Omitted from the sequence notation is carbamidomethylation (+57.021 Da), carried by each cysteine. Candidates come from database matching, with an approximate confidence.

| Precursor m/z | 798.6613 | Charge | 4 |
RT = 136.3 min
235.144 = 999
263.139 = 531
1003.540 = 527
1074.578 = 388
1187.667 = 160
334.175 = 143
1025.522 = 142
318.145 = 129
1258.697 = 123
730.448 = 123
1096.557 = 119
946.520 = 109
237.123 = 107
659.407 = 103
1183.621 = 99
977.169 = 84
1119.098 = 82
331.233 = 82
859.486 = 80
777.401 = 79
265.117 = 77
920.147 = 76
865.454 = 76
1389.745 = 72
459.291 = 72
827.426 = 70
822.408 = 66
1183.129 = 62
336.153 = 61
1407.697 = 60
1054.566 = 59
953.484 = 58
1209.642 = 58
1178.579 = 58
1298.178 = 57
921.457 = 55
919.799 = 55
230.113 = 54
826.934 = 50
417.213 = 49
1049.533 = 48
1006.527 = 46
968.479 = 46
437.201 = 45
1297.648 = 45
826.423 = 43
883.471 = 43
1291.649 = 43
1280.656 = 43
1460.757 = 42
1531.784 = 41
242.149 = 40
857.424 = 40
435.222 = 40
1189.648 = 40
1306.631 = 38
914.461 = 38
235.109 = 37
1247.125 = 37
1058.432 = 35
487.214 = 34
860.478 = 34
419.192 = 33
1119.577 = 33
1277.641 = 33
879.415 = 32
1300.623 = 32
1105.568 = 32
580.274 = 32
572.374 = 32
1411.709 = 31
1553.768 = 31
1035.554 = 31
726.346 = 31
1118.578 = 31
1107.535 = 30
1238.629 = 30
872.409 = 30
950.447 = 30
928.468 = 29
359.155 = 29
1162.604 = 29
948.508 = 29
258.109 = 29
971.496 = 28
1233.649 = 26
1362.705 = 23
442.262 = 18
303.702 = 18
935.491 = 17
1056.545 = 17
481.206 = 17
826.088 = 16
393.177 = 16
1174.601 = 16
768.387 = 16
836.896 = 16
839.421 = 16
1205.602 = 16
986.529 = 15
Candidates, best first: unidentified
Observed mass: 3190.616 Da

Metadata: This sample is of Streptococcus mutans serotype C origin. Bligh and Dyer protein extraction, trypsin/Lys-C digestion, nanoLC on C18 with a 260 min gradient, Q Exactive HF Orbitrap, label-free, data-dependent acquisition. Conditions of this sample: material: cytoplasmic membrane; medium: Terleckyj defined medium; genotype: sfp deletion. Proteolysis: trypsin. The instrument was Q Exactive HF.